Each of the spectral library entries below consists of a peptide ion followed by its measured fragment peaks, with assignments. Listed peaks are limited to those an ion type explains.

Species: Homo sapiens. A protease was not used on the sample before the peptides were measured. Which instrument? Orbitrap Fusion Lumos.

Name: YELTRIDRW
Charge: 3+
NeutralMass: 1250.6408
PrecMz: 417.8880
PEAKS
1088.583 -> I=100 y8
959.540 -> I=78 y7
136.076 -> I=41 immonium Y
1070.572 -> I=22 y8-H2O
265.118 -> I=11 a2
846.456 -> I=10 y6
829.431 -> I=7 y6-NH3
728.390 -> I=7 y5-NH3
361.197 -> I=5 y2
589.308 -> I=3 y4
293.113 -> I=3 b2
942.515 -> I=3 y7-NH3
215.139 -> I=2 internal-LT
476.225 -> I=2 y3
159.091 -> I=1 immonium W
1029.538 -> I=1 b8-H2O
END
Match confidence: near certain, 99%

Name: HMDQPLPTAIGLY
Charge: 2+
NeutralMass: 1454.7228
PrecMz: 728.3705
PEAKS
1161.571 -> I=100 b11
991.462 -> I=65 b9
722.326 -> I=64 b6
973.456 -> I=57 b9-H2O
1104.545 -> I=33 b10
182.081 -> I=24 y1
136.076 -> I=13 immonium Y
512.192 -> I=10 b4
295.165 -> I=9 y2
171.113 -> I=8 internal-IG
694.335 -> I=8 a6
143.118 -> I=8 internal-IG-CO
920.428 -> I=8 b8
460.717 -> I=7 b8 2+
734.411 -> I=7 y7
440.249 -> I=7 internal-PTAIG
902.420 -> I=6 b8-H2O
451.715 -> I=6 b8-H2O 2+
572.284 -> I=5 b11-H2O 2+
361.667 -> I=5 b6 2+
553.334 -> I=5 internal-PTAIGL
252.134 -> I=5 internal-PTA-H2O
110.071 -> I=4 immonium H
270.145 -> I=4 internal-PTA
END
Match confidence: near certain, 99%

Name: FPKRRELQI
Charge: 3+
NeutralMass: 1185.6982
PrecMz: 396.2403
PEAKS
1039.636 -> I=100 y8
1022.609 -> I=70 y8-NH3
1055.608 -> I=49 b8
120.081 -> I=39 immonium F
1027.614 -> I=31 a8
942.582 -> I=8 y7
780.482 -> I=4 internal-PKRREL
463.282 -> I=4 y7-NH3 2+
1186.702 -> I=4 parent
1038.580 -> I=3 b8-NH3
132.102 -> I=3 y1
519.795 -> I=3 b8-NH3 2+
243.134 -> I=1 y2-NH3
END
Match confidence: near certain, 98%

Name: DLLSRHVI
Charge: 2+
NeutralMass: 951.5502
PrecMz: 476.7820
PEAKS
722.394 -> I=100 b6
724.446 -> I=93 y6
952.556 -> I=90 parent
611.362 -> I=58 y5
201.123 -> I=52 a2
821.463 -> I=31 b7
694.399 -> I=21 a6
229.118 -> I=18 b2
593.354 -> I=14 y5-H2O
793.465 -> I=13 a7
837.529 -> I=13 y7
585.335 -> I=12 b5
231.170 -> I=8 y2
132.102 -> I=5 y1
524.330 -> I=5 y4
706.437 -> I=4 y6-H2O
494.283 -> I=3 internal-LSRH
707.420 -> I=3 y6-NH3
704.382 -> I=2 b6-H2O
368.229 -> I=2 y3
342.202 -> I=2 b3
705.370 -> I=2 b6-NH3
237.134 -> I=2 internal-HV
END
Match confidence: near certain, 99%

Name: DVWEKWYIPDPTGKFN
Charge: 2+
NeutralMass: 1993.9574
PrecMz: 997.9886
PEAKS
1994.959 -> I=100 parent
875.424 -> I=43 y8
663.345 -> I=29 y6
1120.544 -> I=27 b8
1007.462 -> I=15 b7
1337.655 -> I=12 y11
1780.857 -> I=11 y14
844.396 -> I=11 b6
596.303 -> I=10 internal-PDPTGK
530.223 -> I=9 b4
1862.902 -> I=9 b15
988.508 -> I=9 y9
1332.626 -> I=9 b10
1151.567 -> I=9 y10
159.091 -> I=9 immonium W
384.223 -> I=8 internal-PTGK
401.181 -> I=6 b3
858.396 -> I=6 y8-NH3
591.329 -> I=5 internal-KWYI
316.128 -> I=5 internal-WE
1465.732 -> I=5 y12
1594.780 -> I=5 y13
646.317 -> I=4 y6-NH3
826.386 -> I=3 b6-H2O
1320.626 -> I=3 y11-NH3
465.244 -> I=3 y4
979.465 -> I=2 a7
186.123 -> I=2 internal-GK
240.134 -> I=2 internal-EK-H2O
658.318 -> I=2 b5
778.369 -> I=2 y7
187.107 -> I=2 a2
444.224 -> I=2 internal-WEK
408.223 -> I=2 y3
531.290 -> I=2 internal-PTGKF
971.484 -> I=2 y9-NH3
1092.552 -> I=2 a8
468.208 -> I=1 internal-PDPTG
1134.549 -> I=1 y10-NH3
988.977 -> I=1 parent-H2O 2+
816.405 -> I=1 a6
215.102 -> I=1 b2
463.234 -> I=1 internal-WYI
258.144 -> I=1 internal-EK
END
Match confidence: near certain, 99%